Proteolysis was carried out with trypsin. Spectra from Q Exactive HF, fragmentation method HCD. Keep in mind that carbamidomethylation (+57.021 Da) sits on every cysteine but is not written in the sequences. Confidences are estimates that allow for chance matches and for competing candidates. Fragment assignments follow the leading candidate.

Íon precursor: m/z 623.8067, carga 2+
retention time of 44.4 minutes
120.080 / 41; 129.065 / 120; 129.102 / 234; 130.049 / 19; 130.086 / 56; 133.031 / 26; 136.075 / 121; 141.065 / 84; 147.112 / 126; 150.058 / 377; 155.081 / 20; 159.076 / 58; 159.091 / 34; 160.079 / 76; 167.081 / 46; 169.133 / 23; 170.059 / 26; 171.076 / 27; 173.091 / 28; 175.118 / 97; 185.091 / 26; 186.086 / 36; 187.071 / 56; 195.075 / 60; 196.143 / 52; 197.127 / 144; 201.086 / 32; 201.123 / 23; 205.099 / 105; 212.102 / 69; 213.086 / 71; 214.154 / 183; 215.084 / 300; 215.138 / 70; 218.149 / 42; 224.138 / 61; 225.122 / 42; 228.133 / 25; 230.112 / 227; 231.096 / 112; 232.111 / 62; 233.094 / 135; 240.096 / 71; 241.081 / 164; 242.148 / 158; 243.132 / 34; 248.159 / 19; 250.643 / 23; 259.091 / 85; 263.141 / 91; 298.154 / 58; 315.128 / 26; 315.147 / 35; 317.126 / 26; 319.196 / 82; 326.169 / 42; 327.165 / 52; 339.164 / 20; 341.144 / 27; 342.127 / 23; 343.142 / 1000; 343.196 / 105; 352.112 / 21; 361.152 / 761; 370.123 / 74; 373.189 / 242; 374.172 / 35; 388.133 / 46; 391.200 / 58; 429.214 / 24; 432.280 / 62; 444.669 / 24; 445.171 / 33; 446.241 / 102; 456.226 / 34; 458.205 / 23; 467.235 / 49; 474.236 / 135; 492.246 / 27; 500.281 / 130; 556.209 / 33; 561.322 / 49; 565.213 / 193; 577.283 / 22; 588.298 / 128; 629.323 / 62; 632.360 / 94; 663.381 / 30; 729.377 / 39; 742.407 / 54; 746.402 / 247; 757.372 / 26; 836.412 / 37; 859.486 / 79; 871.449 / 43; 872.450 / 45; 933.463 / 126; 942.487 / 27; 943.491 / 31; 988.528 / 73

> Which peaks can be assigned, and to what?
| m/z | ion |
|---|---|
| 147.112 | y1 +K |
| 218.149 | y2 +A |
| 319.196 | y3 +T |
| 432.280 | y4 +L |
| 561.322 | y5 +E |
| 632.360 | y6 +A |
| 746.402 | y7 +N |
| 859.486 | y8 +I |
| 988.528 | y9 +E |
| 259.091 | b2 +EE |
| 388.133 | b3 +E |
| 129.102 | y1-H2O |
| 130.086 | y1-NH3 |
| 201.123 | y2-NH3 |
| 729.377 | y7-NH3 |
| 241.081 | b2-H2O |
| 370.123 | b3-H2O |
| 231.096 | a2 |

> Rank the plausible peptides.
EEEINAELTAK [0.99]

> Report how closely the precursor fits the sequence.
That is an error of -8.0 ppm, since the calculated m/z is 623.8117.

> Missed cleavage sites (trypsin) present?
Zero.